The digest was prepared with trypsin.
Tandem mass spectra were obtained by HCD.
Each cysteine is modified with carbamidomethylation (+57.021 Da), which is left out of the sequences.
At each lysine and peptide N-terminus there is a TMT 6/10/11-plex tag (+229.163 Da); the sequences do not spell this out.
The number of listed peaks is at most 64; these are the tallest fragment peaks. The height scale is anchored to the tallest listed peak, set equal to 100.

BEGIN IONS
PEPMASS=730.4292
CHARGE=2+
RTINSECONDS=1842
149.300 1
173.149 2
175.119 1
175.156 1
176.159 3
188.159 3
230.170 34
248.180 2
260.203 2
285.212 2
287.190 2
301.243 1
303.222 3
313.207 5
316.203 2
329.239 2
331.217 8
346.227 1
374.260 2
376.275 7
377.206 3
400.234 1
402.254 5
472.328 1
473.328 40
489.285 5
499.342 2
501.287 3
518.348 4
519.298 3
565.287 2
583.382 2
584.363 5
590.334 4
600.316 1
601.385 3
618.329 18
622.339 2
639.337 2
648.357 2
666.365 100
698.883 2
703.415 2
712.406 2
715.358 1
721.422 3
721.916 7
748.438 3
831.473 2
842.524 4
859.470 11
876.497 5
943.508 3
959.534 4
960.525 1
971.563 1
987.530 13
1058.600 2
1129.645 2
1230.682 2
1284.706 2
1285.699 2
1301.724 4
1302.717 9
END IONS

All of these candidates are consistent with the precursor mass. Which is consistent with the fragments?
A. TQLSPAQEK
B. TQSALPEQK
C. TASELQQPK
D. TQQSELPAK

(C)
The b and y ions that match come to 4 for A, 4 for B, 13 for C and 4 for D.

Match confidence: 99%
Annotation:
y2 473.328
intact tag 230.170
b4 618.329
b7 987.530
b6 859.470
b1 331.217
y1 376.275
p-NH3++ 721.916
b3 489.285
b2 402.254
y3-NH3 584.363
a4 590.334
a7 959.534
y5 842.524
a1 303.222
y3 601.385
p-H2O++ 721.422
y7 1058.600
a6 831.473
y8 1129.645
a2 374.260
y6 971.563
b4-H2O 600.316